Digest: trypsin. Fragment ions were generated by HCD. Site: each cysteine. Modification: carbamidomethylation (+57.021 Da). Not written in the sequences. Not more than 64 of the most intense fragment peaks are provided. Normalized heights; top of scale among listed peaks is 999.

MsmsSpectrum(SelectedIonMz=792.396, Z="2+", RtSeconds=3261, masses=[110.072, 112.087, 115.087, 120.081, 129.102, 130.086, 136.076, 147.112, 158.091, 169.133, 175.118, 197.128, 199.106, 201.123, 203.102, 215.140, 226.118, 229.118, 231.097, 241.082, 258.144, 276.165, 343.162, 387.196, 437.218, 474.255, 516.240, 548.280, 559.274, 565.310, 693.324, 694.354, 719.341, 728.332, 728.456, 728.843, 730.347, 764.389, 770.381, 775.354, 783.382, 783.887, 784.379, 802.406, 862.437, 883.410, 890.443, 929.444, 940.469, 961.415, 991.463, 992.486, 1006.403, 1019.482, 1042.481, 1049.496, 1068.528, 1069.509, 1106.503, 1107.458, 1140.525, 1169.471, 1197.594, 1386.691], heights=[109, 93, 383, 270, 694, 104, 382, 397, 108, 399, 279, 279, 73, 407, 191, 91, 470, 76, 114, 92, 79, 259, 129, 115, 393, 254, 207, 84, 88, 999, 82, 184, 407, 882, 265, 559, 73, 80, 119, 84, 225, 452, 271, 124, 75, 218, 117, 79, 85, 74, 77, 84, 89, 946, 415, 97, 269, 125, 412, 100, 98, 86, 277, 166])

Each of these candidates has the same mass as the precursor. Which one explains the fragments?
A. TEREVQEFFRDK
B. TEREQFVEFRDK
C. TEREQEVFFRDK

Answer: B

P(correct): 99%
Ions assigned:
| m/z | ion |
|---|---|
| 112.087 | imm(R-NH3) |
| 120.081 | imm(F) |
| 129.102 | y1-H2O |
| 130.086 | y1-NH3 |
| 147.112 | y1 |
| 203.102 | a2 |
| 231.097 | b2 |
| 387.196 | b3 |
| 516.240 | b4 |
| 548.280 | y4-NH3 |
| 565.310 | y4 |
| 694.354 | y5 |
| 719.341 | b11^2 |
| 783.382 | precursor-H2O^2 |
| 783.887 | precursor-NH3^2 |
| 862.437 | a7 |
| 890.443 | b7 |
| 1019.482 | b8 |
| 1068.528 | y8 |
| 1197.594 | y9 |